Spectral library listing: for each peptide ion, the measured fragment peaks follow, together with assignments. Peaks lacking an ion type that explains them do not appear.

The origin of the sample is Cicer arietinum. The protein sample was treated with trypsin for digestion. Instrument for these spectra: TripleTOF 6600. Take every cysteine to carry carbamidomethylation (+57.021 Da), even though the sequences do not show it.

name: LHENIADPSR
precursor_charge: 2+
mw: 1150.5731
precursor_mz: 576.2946
MZ: [175.118, 223.154, 251.151, 341.198, 357.177, 359.206, 380.194, 466.240, 474.235, 494.231, 519.751, 545.265, 607.329, 658.355, 678.348, 772.387, 793.383, 883.428, 901.438, 1038.495]
ab: [96, 128, 757, 80, 48, 999, 260, 72, 64, 144, 319, 223, 128, 64, 32, 240, 255, 144, 992, 32]
ion: ["y1+", "a2+", "b2+", "y3-H2O+", "internal ENI", "y3+", "b3+", "a4+", "y4+", "b4+", "y9++", "y5+", "b5+", "y6+", "b6+", "y7+", "b7+", "y8-H2O+", "y8+", "y9+"]
Certainty: secure